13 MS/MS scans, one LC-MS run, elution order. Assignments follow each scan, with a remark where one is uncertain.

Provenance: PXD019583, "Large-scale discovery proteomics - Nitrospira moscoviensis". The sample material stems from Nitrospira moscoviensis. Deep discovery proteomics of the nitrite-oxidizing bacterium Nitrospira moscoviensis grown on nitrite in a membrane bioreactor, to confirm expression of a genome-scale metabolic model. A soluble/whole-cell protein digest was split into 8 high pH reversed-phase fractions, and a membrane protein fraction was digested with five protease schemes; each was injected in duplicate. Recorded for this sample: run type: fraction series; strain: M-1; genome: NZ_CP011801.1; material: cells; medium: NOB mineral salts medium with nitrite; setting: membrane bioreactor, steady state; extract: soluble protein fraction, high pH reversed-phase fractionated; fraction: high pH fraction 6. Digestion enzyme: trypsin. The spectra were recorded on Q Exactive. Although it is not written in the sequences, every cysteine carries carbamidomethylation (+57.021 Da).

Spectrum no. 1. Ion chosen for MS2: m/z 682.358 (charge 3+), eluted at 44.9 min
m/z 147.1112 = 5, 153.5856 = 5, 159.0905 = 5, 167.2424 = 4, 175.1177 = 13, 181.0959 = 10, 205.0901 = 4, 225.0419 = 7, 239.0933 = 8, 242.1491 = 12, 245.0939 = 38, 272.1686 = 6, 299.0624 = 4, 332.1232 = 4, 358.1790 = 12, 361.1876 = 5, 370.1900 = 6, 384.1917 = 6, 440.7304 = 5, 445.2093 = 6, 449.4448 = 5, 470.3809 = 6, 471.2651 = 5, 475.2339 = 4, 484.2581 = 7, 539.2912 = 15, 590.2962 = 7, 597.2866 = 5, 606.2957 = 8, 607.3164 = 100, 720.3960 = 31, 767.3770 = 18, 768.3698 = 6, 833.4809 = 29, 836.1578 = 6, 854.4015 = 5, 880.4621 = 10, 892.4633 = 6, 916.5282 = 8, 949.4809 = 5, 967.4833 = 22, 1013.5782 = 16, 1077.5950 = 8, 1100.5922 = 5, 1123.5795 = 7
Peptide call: KHGNSSGVISPM[+15.9949]ILPAYTR via the M+1 peak
Confidence: 0.90
Next best: none in contention
Organism: Nitrospira moscoviensis
Peak assignments:
175.1177,y1
245.0939,internal-PM[+15.9949]
332.1232,internal-SPM[+15.9949]
358.1790,internal-PM[+15.9949]I
384.1917,b8²⁺
440.7304,b9²⁺
445.2093,internal-ISPM[+15.9949]
471.2651,internal-PM[+15.9949]IL
484.2581,b10²⁺
539.2912,y9²⁺
590.2962,y5-NH3
597.2866,b12-H2O²⁺
606.2957,b12²⁺
607.3164,y5
720.3960,y6
767.3770,b8
833.4809,y7
880.4621,b9
949.4809,b10-H2O
967.4833,b10
1013.5782,y9-CH4SO
1077.5950,y9

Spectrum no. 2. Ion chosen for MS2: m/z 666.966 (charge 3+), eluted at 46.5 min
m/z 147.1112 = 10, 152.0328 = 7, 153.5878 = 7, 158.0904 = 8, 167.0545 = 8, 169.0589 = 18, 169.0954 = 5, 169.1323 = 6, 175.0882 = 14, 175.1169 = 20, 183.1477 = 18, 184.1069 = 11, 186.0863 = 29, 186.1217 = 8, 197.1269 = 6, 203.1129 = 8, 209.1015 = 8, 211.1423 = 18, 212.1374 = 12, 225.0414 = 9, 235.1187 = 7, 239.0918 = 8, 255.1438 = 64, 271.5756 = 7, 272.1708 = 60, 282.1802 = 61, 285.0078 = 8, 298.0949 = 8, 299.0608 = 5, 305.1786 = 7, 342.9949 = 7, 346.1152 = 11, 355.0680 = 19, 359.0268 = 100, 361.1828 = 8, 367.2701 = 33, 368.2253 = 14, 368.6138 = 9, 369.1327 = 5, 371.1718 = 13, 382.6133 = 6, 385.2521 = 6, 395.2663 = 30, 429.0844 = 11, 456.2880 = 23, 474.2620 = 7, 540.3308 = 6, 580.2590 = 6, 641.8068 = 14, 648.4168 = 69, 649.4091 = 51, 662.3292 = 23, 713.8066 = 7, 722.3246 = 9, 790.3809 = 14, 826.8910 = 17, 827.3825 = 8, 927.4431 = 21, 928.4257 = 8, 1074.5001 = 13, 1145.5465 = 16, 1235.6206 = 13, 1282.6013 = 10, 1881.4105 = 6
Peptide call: GQCPLCHAFHQGMLGER via the M+1 peak
Confidence: 0.99
Next best: none in contention
Organism: Nitrospira moscoviensis
Peak assignments:
158.0904,a2
169.0589,b2-NH3
175.1169,y1
186.0863,b2
346.1152,b3
361.1828,y3
369.1327,internal-CHA
371.1718,internal-CPL
474.2620,y4
641.8068,y11²⁺
662.3292,y6
790.3809,y7
826.8910,y14²⁺
927.4431,y8
1074.5001,y9
1145.5465,y10
1282.6013,y11

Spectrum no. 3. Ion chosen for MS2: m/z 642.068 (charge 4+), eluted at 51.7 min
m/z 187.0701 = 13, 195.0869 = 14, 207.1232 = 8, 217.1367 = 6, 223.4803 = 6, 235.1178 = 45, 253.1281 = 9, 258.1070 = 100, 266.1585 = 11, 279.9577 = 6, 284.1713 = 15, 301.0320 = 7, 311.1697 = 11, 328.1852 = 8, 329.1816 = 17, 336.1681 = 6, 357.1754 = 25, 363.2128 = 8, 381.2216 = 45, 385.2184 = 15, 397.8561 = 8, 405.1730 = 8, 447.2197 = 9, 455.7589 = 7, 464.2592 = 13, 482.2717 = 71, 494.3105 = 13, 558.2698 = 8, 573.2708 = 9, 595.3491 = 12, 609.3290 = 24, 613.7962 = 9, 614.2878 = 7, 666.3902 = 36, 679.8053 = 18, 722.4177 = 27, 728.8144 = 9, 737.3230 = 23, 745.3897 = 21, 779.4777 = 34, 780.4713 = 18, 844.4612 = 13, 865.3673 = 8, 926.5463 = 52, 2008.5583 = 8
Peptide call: HGVM[+15.9949]TTIHSYTNDQQLLDLPHK via the M+1 peak
Confidence: 0.90
Next best: none in contention
Organism: Nitrospira moscoviensis
Peak assignments:
195.0869,b2
266.1585,a3
284.1713,y2
363.2128,y3-H2O
381.2216,y3
447.2197,b8²⁺
494.3105,y4
609.3290,y5
613.7962,b11-H2O²⁺
679.8053,b12²⁺
722.4177,y6
728.8144,b13-NH3²⁺
737.3230,b13²⁺
865.3673,b15²⁺

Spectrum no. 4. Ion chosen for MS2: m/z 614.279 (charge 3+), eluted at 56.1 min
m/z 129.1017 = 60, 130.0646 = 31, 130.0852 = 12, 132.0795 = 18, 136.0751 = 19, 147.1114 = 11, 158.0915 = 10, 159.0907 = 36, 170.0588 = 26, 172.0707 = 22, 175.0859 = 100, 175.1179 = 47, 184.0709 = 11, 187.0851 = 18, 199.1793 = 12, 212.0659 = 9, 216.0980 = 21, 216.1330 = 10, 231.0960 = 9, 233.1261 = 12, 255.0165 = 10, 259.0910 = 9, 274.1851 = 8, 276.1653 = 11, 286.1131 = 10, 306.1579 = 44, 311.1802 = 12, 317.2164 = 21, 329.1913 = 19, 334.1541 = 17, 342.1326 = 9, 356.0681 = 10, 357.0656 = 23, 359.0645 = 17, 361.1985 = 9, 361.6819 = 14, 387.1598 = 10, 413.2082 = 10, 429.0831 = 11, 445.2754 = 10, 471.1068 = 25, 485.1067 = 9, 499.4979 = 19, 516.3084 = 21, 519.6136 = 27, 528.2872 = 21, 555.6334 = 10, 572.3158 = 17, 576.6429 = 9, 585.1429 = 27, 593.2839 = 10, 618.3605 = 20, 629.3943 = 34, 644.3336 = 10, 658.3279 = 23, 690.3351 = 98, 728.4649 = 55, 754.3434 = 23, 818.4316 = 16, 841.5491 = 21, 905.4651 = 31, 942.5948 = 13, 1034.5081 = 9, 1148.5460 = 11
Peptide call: FWEETNESKPMWTR
Confidence: 0.99
Next best: none in contention
Peak assignments:
158.0915,y1-NH3
159.0907,imm W
175.1179,y1
276.1653,y2
306.1579,a2
334.1541,b2
593.2839,y4
690.3351,y5
754.3434,y12²⁺
818.4316,y6
905.4651,y7
1034.5081,y8
1148.5460,y9

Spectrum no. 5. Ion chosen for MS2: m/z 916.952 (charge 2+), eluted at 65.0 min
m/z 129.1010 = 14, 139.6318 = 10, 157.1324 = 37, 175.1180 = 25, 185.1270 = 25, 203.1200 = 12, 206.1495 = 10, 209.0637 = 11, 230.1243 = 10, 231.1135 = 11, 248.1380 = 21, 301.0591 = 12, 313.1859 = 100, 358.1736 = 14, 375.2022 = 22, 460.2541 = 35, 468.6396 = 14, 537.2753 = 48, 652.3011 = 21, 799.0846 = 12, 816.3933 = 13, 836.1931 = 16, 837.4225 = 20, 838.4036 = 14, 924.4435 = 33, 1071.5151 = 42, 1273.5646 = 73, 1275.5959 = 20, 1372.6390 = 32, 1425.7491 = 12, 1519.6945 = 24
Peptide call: AIQFVSDFSGKDFQSR via the M+1 peak
Confidence: 0.99
Next best: none in contention
Organism: Nitrospira moscoviensis
Peak assignments:
157.1324,a2
175.1180,y1
185.1270,b2
313.1859,b3
375.2022,internal-QFV
460.2541,b4
537.2753,y4
652.3011,y5
837.4225,y7
924.4435,y8
1071.5151,y9
1273.5646,y11
1372.6390,y12
1519.6945,y13

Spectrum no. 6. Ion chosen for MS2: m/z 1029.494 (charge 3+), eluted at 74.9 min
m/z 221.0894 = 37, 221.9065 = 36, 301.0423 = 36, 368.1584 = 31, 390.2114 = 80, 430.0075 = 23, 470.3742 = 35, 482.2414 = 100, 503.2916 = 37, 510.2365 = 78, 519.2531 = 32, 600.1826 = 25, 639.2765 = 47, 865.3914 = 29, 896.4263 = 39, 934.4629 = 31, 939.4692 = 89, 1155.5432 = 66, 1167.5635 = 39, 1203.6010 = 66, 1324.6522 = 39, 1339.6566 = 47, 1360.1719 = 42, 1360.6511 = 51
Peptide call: YGFANQATSIHRDDGLALTDCYIGATVR via the M+1 peak
Confidence: 0.70
Next best: YGFAN[+0.9840]QATSIHRDDGLALTDCYIGATVR (confidence 0.15); something else (confidence 0.15)
A deamidated peptide is hard to tell from a heavier isotope of the unmodified one.
Organism: Nitrospira moscoviensis
Peak assignments (first sequence):
221.0894,b2
368.1584,b3
503.2916,y5
865.3914,b16-NH3²⁺
939.4692,y8
1155.5432,y10
1167.5635,y21²⁺
1339.6566,y12

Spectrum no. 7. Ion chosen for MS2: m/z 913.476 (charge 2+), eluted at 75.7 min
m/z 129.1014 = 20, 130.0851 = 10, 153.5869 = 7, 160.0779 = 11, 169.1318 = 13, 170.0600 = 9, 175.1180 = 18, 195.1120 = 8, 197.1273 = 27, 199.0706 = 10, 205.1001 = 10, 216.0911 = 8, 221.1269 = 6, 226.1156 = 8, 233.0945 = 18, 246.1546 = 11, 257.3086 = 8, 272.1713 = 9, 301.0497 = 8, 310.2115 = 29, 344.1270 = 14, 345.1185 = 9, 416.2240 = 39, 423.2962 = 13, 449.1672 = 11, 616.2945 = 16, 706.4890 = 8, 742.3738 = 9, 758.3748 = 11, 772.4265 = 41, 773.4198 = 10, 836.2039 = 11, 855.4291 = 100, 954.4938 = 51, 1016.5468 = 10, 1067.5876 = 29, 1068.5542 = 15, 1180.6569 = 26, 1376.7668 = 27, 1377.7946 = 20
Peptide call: MTESPVLIVPGIGDSGPR via the M+1 peak
Confidence: 0.99
Next best: none in contention
Organism: Nitrospira moscoviensis
Peak assignments:
169.1318,internal-PV-CO
175.1180,y1
197.1273,internal-PV
205.1001,a2
233.0945,b2
272.1713,y2
310.2115,internal-PVL
344.1270,b3-H2O
416.2240,y4
423.2962,internal-PVLI
449.1672,b4
758.3748,b7
855.4291,y9
954.4938,y10
1067.5876,b10
1180.6569,y12
1376.7668,y14

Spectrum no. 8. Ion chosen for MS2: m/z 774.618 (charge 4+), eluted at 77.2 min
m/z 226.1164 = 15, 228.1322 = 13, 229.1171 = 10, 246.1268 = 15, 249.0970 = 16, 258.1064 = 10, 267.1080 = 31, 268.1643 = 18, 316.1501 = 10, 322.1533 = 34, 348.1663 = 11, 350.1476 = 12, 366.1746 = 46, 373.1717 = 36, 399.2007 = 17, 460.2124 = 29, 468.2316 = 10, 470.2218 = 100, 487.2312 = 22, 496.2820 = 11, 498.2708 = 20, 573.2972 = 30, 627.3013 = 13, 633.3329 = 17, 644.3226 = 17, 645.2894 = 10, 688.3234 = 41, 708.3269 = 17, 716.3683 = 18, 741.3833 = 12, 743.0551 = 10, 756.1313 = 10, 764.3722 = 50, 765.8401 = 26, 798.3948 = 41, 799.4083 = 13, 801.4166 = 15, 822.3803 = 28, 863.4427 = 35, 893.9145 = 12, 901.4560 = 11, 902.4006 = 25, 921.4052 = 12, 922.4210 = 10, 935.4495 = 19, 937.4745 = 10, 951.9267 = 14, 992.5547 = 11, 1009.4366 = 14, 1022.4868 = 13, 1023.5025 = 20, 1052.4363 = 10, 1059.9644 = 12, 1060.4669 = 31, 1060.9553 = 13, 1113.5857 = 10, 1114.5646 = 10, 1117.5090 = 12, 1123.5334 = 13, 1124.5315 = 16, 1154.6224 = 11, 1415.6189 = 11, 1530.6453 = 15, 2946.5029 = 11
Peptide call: EHVPGLMVITDVCIDEYTSHGHCGIVR via the M+1 peak
Confidence: 0.99
Next best: none in contention
Organism: Nitrospira moscoviensis
Peak assignments:
249.0970,b2-H2O
267.1080,b2
268.1643,internal-PGL
316.1501,internal-TDV
348.1663,b3-H2O
366.1746,b3
399.2007,internal-PGLM
468.2316,y8²⁺
498.2708,internal-PGLMV
633.3329,b6
708.3269,y12²⁺
741.3833,y6
764.3722,b7
765.8401,y13²⁺
798.3948,y7
822.3803,y14²⁺
863.4427,b8
902.4006,y15²⁺
935.4495,y8
951.9267,y16²⁺
1009.4366,y17²⁺
1022.4868,y9
1059.9644,y18²⁺
1060.4669,y18²⁺ iso1
1123.5334,y10
1124.5315,y10 iso1
1415.6189,y12
1530.6453,y13

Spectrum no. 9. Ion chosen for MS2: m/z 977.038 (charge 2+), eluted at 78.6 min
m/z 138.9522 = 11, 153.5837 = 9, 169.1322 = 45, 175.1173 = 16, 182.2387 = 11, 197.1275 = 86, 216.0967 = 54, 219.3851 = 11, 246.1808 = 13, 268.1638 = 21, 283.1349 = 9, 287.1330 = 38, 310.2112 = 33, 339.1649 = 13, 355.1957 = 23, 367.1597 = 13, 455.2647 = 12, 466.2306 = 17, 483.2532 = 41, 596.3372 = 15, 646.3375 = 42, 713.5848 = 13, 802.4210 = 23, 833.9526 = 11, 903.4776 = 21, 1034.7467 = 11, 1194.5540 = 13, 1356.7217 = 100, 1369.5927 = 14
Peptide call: TNAPVIPVSAVTGVGLDDVK via the M+1 peak
Confidence: 0.90
Next best: none in contention
Organism: Nitrospira moscoviensis
Peak assignments:
169.1322,internal-PV-CO
197.1275,internal-PV
216.0967,b2
246.1808,y2
268.1638,internal-APV
287.1330,b3
310.2112,internal-PVI
355.1957,internal-PVSA
367.1597,b4-NH3
466.2306,b5-NH3
483.2532,b5
596.3372,b6
646.3375,y6
802.4210,y8
903.4776,y9
1356.7217,y14

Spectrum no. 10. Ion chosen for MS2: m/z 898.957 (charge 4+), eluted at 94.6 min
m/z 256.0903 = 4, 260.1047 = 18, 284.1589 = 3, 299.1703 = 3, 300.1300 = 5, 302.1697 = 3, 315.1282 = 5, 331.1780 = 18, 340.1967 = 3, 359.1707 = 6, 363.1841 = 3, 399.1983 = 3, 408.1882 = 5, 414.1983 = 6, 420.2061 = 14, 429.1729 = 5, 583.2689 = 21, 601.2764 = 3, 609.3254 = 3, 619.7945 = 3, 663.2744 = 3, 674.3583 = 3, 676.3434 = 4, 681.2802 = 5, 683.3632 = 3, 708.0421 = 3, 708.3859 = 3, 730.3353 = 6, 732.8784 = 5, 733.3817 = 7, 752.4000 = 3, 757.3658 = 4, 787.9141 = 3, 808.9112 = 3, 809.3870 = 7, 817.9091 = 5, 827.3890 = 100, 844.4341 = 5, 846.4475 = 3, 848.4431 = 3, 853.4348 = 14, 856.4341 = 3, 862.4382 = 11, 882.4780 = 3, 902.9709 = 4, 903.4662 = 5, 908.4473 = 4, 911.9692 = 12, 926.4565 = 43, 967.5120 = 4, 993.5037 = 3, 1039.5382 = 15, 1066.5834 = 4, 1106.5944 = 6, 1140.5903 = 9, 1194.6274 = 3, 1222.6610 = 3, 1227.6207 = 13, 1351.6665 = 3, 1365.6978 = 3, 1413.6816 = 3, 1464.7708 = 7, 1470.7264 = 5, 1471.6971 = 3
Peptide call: MAGVGGQGVVTGSHILSTAVINAGGESTIVPFYGSEK via the M+2 peak
Confidence: 0.95
Next best: none in contention
Organism: Nitrospira moscoviensis
Peak assignments:
260.1047,b3
284.1589,internal-LST-H2O
299.1703,internal-INA
300.1300,internal-GGQG
302.1697,internal-LST
315.1282,internal-AGGE
331.1780,a4
359.1707,b4
363.1841,y3
408.1882,internal-PFY
414.1983,y7²⁺
420.2061,y4
583.2689,y5
601.2764,b7
619.7945,b14²⁺
676.3434,b15²⁺
681.2802,internal-PFYGSE
730.3353,y6
732.8784,b16²⁺
733.3817,b16²⁺ iso1
757.3658,b9
809.3870,y7-H2O
817.9091,b18-H2O²⁺
827.3890,y7
853.4348,b19-H2O²⁺
856.4341,b10
862.4382,b19²⁺
902.9709,b20-H2O²⁺
903.4662,b20-NH3²⁺
908.4473,y8-H2O
911.9692,b20²⁺
926.4565,y8
1039.5382,y9
1140.5903,y10
1227.6207,y11
1351.6665,b15
1413.6816,y13
1464.7708,b16
1470.7264,y14

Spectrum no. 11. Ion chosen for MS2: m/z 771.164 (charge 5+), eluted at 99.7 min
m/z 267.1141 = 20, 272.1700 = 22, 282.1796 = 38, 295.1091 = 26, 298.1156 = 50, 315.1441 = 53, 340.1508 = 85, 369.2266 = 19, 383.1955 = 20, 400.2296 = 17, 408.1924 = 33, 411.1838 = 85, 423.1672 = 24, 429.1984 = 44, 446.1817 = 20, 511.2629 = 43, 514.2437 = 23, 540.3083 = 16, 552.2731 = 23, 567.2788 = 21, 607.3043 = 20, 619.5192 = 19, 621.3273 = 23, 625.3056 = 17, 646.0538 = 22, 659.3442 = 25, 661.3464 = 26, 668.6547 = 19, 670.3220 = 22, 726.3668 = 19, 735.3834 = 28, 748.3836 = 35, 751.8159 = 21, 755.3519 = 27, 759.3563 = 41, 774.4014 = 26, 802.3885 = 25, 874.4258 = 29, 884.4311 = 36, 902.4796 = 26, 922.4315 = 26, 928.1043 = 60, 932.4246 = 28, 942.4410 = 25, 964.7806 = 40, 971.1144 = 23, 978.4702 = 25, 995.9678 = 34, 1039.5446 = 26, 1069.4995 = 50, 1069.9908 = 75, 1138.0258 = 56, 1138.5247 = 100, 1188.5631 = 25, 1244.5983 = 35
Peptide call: EIDAMPVWQMYLVHFQDYDLDTTHQICRTPK via the M+1 peak
Confidence: 0.85
Next best: something else (confidence 0.15)
Organism: Nitrospira moscoviensis
Peak assignments:
340.1508,b3-H2O
408.1924,internal-MYL
411.1838,b4-H2O
423.1672,internal-QMY
429.1984,b4
511.2629,y8-H2O²⁺
621.3273,y10²⁺
661.3464,y5
670.3220,y11-NH3²⁺
726.3668,y12-H2O²⁺
735.3834,y12²⁺
874.4258,y14²⁺
902.4796,y7
922.4315,b15-NH3²⁺
942.4410,b8
995.9678,y16²⁺
1039.5446,y8
1069.4995,y17²⁺
1138.0258,y18²⁺
1138.5247,y18²⁺ iso1

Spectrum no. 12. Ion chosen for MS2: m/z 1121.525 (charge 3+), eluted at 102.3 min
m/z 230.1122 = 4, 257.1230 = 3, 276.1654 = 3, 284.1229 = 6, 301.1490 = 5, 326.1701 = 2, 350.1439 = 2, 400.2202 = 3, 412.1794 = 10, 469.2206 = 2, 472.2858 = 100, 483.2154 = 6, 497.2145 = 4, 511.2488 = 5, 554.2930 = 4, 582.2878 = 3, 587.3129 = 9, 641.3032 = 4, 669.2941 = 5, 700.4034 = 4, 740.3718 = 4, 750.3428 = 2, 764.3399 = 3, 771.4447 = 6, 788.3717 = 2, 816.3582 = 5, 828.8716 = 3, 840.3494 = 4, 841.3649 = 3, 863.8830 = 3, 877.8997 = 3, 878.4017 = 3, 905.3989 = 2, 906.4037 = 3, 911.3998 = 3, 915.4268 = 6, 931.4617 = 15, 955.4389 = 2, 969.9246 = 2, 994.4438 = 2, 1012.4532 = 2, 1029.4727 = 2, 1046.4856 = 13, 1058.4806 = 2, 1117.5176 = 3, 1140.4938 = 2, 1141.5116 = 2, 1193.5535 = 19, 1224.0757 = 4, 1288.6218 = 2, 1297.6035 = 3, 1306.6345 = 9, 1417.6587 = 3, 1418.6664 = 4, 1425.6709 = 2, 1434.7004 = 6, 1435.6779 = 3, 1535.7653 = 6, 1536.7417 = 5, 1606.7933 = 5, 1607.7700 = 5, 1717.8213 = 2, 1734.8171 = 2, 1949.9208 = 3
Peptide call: VPEGQAWFPDHFSQQATQLFDCAIDPVTR via the M+2 peak
Confidence: 0.95
Next best: none in contention
Organism: Nitrospira moscoviensis
Peak assignments:
230.1122,internal-TQ
257.1230,internal-QQ
276.1654,y2
284.1229,internal-PEG
301.1490,internal-QAT
326.1701,b3
350.1439,internal-PDH
412.1794,internal-PEGQ
472.2858,y4
483.2154,internal-PEGQA
497.2145,internal-FPDH
511.2488,b5
554.2930,a6
582.2878,b6
587.3129,y5
669.2941,internal-PEGQAW
700.4034,y6
750.3428,b7-H2O
771.4447,y7
877.8997,b15²⁺
878.4017,b15²⁺ iso1
915.4268,b8
931.4617,y8
955.4389,b17-NH3²⁺
1029.4727,y9-NH3
1046.4856,y9
1117.5176,y19²⁺
1193.5535,y10
1288.6218,y11-H2O
1306.6345,y11
1417.6587,y12-NH3
1418.6664,y12-NH3 iso1
1425.6709,y24²⁺
1434.7004,y12
1535.7653,y13
1606.7933,y14
1717.8213,y15-NH3
1734.8171,y15
1949.9208,y17

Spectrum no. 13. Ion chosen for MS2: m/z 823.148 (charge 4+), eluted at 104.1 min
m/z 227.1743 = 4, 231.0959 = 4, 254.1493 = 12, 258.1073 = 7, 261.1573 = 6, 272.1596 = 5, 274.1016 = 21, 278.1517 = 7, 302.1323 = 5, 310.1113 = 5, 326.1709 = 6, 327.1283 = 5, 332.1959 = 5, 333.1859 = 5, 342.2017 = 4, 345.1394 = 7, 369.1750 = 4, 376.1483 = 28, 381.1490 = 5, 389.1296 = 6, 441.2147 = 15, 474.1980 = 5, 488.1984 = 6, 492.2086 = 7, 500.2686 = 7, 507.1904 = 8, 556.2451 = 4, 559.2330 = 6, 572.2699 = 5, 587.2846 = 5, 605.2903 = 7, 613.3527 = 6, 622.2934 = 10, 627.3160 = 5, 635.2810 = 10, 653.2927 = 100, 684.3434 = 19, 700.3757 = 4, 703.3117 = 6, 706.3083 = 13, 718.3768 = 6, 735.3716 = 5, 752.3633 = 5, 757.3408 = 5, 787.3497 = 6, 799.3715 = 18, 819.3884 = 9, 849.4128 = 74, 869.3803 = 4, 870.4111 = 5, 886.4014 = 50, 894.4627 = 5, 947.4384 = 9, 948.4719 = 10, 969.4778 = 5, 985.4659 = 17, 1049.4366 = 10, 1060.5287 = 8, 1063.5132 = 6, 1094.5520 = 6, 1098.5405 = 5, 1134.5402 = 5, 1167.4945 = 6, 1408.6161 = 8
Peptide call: DVSDAAFLLGAIAGHDPLDSTSADVPVPDYMK via the M+2 peak
Confidence: 0.90
Next best: none in contention
Organism: Nitrospira moscoviensis
Peak assignments:
227.1743,internal-LL
258.1073,internal-DAA
261.1573,internal-FL
274.1016,internal-SDA
278.1517,y2
302.1323,b3
310.1113,internal-GHD
326.1709,internal-DPL
332.1959,internal-AFL
345.1394,internal-SDAA
376.1483,internal-PDY
381.1490,internal-AGHD
441.2147,y3
488.1984,b5
507.1904,internal-PDYM
556.2451,y4
559.2330,b6
572.2699,internal-PVPDY
635.2810,y5-H2O
653.2927,y5
703.3117,internal-PVPDYM
706.3083,b7
752.3633,y6
819.3884,b8
849.4128,y7
948.4719,y8
1060.5287,b11
1063.5132,y9
1134.5402,y10